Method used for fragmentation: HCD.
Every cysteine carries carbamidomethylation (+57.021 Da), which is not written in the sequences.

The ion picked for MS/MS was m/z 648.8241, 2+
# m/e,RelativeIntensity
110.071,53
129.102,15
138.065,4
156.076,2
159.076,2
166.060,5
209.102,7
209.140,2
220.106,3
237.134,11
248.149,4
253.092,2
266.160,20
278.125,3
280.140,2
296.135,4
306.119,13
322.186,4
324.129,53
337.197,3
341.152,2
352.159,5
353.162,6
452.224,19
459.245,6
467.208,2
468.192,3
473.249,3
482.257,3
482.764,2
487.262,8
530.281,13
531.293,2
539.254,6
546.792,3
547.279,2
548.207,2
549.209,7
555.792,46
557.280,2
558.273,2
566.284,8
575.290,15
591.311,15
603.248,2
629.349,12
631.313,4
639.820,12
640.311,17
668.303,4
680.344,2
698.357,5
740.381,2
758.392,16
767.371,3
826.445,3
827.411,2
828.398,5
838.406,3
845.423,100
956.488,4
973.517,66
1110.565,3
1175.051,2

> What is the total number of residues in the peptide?
11 residues long.

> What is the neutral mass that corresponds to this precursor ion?
Subtract 1.00728 from the m/z and multiply the result by 2: 1295.634 Da.

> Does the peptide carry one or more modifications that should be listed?
None.

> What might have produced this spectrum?
  DAHKSEVAHRF - 99%

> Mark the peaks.
845.423 = y_7, 973.517 = y_8, 324.129 = b_3, 110.071 = H immonium, 555.792 = y_9++, 266.160 = internal HK, 452.224 = b_4, 640.311 = p-NH3++, 758.392 = y_6, 591.311 = y_10++, 306.119 = b_3-H2O, 530.281 = y_4, 629.349 = y_5, 639.820 = p-H2O++, 487.262 = y_8++, 566.284 = b_10++, 209.102 = internal AH, 459.245 = y_3, 539.254 = b_5, 828.398 = y_7-NH3, 956.488 = y_8-NH3, 322.186 = y_2, 668.303 = b_6, 296.135 = a_3, 337.197 = internal AHK, 546.792 = y_9-H2O++, 767.371 = b_7, 838.406 = b_8, 159.076 = a_2, 827.411 = y_7-H2O, 740.381 = y_6-H2O, 547.279 = y_9-NH3++, 557.280 = b_10-H2O++

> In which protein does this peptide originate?
Albumin (ALB, P02768), residues 25 to 35.

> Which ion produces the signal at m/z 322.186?
The peak at m/z 322.186 is y_2: the last 2 residues (RF), charge 1+.

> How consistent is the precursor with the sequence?
The error is -2.6 ppm, given a calculated m/z of 648.8258.

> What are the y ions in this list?
y2, y3, y4, y5, y6, y7, y8, y9 and y10.